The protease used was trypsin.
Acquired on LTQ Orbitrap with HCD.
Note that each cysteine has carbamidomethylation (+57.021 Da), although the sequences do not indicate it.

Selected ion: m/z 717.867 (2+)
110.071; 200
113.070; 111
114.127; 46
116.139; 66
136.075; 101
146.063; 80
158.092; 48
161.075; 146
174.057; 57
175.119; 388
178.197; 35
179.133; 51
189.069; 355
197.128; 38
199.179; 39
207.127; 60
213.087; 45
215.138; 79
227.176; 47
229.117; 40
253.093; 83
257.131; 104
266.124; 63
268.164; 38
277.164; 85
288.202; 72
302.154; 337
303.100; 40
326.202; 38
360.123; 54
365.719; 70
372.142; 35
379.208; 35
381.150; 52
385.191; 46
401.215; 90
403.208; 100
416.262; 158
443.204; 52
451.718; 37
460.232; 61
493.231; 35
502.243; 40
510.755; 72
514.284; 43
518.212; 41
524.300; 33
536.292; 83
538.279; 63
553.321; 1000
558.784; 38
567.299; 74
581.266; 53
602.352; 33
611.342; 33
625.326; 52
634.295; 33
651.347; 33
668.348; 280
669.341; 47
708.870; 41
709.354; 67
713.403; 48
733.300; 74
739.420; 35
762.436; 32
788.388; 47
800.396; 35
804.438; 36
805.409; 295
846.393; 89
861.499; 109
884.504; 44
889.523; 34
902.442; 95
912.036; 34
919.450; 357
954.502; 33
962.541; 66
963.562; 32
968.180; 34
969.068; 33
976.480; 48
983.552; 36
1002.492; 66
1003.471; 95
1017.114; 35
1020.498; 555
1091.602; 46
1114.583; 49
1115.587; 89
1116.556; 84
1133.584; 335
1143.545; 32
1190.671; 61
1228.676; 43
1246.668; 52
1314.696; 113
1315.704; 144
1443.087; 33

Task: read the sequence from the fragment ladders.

The 2+ precursor at m/z 717.867 corresponds to a neutral mass of 1433.719 Da.

y ladder as read from the C-terminus, with water plus a proton (19.018) as the base:
y1 175.119: +156.101 = R
y2 288.202: +113.083 = L/I
y3 416.262: +128.060 = Q
y4 553.321: +137.059 = H
y5 668.348: +115.027 = D
y6 805.409: +137.061 = H
y7 919.450: +114.041 = N
y8 1020.498: +101.048 = T
y9 1133.584: +113.086 = L/I
y10 1246.668: +113.084 = L/I
Spacing between the final y ion and MH+: 188.06 = a mass that would fit G + M

The b-ion series, read from the N-terminus, with a start of 1.007 (one proton):
b2 189.069: +188.062 = a mass that would fit G + M, or S + T
b3 302.154: +113.085 = L/I

So far the sequence reads [188.062 Da]LLTNHDHQLR, with masses in place of the unread parts. Leu and Ile weigh the same, so both are written L.

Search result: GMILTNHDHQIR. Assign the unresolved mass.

188.062 = GM (calculated 188.062)
Calculated mass 1433.720 Da; observed 1433.719 Da.

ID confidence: almost certain, 99%
Peak labels: 110.07 (Imm-H), 158.09 (y1-17), 161.08 (a2), 175.12 (y1), 189.07 (b2), 197.13 (int LT-18), 199.18 (int IL-28), 215.14 (int LT), 227.18 (int IL), 253.09 (int HD), 266.12 (int HQ), 288.20 (y2), 302.15 (b3), 379.21 (int HQI), 381.15 (int DHQ), 403.21 (y6^2+), 416.26 (y3), 451.72 (y7-17^2+), 460.23 (y7^2+), 502.24 (y8-17^2+), 510.76 (y8^2+), 518.21 (int HDHQ), 536.29 (y4-17), 553.32 (y4), 558.78 (y9-17^2+), 567.30 (y9^2+), 668.35 (y5), 709.35 (parent-17^2+), 788.39 (y6-17), 805.41 (y6), 919.45 (y7), 1002.49 (y8-18), 1003.47 (y8-17), 1020.50 (y8), 1116.56 (y9-17), 1133.58 (y9), 1246.67 (y10)